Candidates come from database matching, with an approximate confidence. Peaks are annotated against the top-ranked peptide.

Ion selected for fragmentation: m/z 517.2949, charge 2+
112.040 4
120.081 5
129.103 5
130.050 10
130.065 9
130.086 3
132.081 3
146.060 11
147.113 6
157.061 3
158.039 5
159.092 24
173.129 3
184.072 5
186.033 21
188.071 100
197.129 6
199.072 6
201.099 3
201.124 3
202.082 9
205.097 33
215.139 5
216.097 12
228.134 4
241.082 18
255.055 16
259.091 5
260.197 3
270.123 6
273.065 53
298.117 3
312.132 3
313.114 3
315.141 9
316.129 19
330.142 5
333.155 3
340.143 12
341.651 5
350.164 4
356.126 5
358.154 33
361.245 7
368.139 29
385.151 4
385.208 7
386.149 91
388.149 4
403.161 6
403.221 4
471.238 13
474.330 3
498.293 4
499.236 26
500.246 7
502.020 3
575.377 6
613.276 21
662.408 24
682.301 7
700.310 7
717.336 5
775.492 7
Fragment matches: y1-H2O 129.103 | b1 130.050 | y1-NH3 130.086 | y1 147.113 | b2-H2O 241.082 | b2 259.091 | y2 260.197 | y3 361.245 | y4 474.330 | y5 575.377 | y6 662.408 | y7 775.492
Best candidate: [Acetyl]-SEISTLTIK (confidence 90%)
PTMs: acetylation on the N-terminus
Precursor mass error: +4.8 ppm
Intensity explained: 12%
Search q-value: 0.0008
Stretches of unproven order: none

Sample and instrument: Proteolysis: trypsin. Spectra from Q Exactive, fragmentation method HCD.